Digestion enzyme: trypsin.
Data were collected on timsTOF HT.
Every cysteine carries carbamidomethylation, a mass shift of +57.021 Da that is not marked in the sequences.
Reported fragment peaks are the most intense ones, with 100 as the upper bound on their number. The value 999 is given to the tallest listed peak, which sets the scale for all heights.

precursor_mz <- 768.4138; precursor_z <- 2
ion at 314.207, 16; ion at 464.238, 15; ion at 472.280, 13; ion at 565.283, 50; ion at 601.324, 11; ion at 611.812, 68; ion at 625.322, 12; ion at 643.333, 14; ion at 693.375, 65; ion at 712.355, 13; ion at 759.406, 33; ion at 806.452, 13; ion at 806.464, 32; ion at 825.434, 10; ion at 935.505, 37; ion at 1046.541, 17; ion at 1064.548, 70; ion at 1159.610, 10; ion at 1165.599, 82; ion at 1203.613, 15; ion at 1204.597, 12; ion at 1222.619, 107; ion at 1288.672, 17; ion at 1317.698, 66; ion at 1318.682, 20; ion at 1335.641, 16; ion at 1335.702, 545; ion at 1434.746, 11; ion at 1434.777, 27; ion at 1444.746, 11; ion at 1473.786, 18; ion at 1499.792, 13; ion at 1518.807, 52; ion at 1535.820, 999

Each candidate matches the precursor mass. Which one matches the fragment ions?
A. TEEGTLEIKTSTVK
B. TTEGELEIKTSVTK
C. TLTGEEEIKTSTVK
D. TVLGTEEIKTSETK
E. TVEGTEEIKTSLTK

D: TVLGTEEIKTSETK.

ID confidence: near certain, 99%
Fragment ions: 314.21: b3 | 464.24: y4 | 472.28: b5 | 565.28: y5 | 601.32: b6 | 611.81: y11^2 | 693.38: y6 | 712.36: b7-H2O | 759.41: parent-H2O^2 | 806.46: y7 | 825.43: b8-H2O | 935.51: y8 | 1046.54: y9-H2O | 1064.55: y9 | 1159.61: b11 | 1165.60: y10 | 1204.60: y11-H2O | 1222.62: y11 | 1288.67: b12 | 1317.70: y12-H2O | 1318.68: y12-NH3 | 1335.70: y12 | 1434.78: y13 | 1535.82: parent